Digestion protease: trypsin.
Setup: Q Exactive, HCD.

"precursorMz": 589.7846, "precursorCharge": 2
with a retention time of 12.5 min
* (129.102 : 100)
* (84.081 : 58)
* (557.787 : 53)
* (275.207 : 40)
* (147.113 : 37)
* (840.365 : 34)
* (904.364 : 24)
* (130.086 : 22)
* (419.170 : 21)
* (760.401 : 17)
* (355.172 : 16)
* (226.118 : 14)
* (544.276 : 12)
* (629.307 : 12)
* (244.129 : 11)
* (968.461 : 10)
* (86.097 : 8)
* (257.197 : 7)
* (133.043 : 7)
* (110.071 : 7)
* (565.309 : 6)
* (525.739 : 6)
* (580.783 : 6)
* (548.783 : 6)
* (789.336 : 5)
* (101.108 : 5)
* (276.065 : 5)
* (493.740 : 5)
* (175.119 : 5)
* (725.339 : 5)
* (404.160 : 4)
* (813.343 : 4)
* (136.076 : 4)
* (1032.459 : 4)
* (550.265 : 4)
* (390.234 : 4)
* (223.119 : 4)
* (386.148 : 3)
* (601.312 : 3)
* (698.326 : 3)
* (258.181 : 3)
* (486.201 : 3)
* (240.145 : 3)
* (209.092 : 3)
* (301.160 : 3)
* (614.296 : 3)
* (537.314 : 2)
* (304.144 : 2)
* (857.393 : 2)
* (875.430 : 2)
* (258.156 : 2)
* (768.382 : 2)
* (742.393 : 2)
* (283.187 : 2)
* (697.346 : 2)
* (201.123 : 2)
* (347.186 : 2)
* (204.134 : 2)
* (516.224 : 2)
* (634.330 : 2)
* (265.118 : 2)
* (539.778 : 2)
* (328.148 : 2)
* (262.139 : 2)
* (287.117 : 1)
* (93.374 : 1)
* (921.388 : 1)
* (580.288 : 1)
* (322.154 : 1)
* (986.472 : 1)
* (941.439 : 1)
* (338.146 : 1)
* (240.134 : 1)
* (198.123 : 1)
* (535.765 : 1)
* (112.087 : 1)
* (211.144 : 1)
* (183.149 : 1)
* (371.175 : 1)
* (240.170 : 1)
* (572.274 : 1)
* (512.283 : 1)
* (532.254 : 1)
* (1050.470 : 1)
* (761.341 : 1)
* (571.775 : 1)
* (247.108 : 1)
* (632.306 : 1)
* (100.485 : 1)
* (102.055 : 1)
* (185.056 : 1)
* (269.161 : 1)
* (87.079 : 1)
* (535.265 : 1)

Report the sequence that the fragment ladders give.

The neutral mass is 1177.555 Da for the 2+ precursor at m/z 589.7846.

The y-ion series, read from the C-terminus, with a start of 19.018 (water plus a proton):
y1 147.113: +128.095 = K
y2 275.207: +128.094 = K
y3 390.234: +115.027 = D
y4 550.265: +160.031 = C(+57.02)
y6 760.401: +210.136 = a mass that would fit L/I + P
y7 875.430: +115.029 = D
Delta (MH+ - last y): 303.13 = a mass that would fit M(+15.99) + R

From the N-terminus, the b series, with one proton (1.007) as its origin:
b2 304.144: +303.137 = a mass that would fit M(+15.99) + R
b3 419.170: +115.026 = D
b4 516.224: +97.054 = P
b5 629.307: +113.083 = L/I
b6 789.336: +160.029 = C(+57.02)
b7 904.364: +115.028 = D
b8 1032.459: +128.095 = K
From: last b ion; to: whole peptide (MH+ - H2O); difference: 128.09 = K

These singly charged ions give only part of the sequence: <303.137>DPLC(cam)DKK. L = Leu or Ile.

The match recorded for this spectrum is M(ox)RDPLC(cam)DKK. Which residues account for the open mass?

303.137 Da is M(ox)R, whose residues add up to 303.137.
The whole peptide comes to 1177.558 Da, against 1177.555 measured.

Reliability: 0.90
Matched peaks:
y1: 147.113
y2: 275.207
y3: 390.234
y4: 550.265
y6: 760.401
y7: 875.430
b2: 304.144
b3: 419.170
b4: 516.224
b5: 629.307
b6: 789.336
b7: 904.364
b8: 1032.459
y1-18: 129.102
y1-17: 130.086
y2-18: 257.197
y2-17: 258.181
y4-18: 532.254
y6-18: 742.393
b2-64: 240.145
b2-17: 287.117
b3-64: 355.172
b5-64: 565.309
b6-64: 725.339
b7-64: 840.365
b8-64: 968.461
a5: 601.312
a6: 761.341
parent-64^2: 557.787
parent-18^2: 580.783
internal PLC(cam): 371.175
internal C(cam)DK: 404.160
internal DPLC(cam): 486.201
internal PLC(cam)DK: 614.296
imm(K-17): 84.081
imm(L/I): 86.097
imm(K): 101.108
imm(R-17): 112.087
imm(C(cam)): 133.043